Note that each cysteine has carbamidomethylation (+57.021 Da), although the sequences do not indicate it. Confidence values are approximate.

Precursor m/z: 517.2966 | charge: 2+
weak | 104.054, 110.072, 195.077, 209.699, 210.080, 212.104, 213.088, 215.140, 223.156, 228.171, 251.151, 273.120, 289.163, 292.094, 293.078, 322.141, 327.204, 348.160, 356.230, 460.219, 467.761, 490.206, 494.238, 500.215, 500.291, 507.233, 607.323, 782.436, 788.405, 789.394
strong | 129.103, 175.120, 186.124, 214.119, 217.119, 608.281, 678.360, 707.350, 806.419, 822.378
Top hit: VKQALGFDR - 99%
Modifications: none
Molecular formula: C46H76N14O13
Theoretical neutral mass: 1032.5716 Da
Precursor error: +6.8 ppm
Intensity explained: 33%
Protein: Very long-chain-fatty-acid--CoA ligase bubblegum (bgm, Q9V3S9)
Order not fixed by the main ion series: G6-D8
Peak labels:
ion	m/z
y(7)	806.419
y(1)	175.120
y(6)	678.360
y(4)	494.238
y(7)-NH3	789.394
y(5)	607.323
b(2)	228.171
b(3)	356.230
y(8)^2	467.761
y(2)-NH3	273.120
y(7)-H2O	788.405

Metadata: The sample analysed here came from Drosophila melanogaster. Cleaved with trypsin. Fragmentation used: HCD.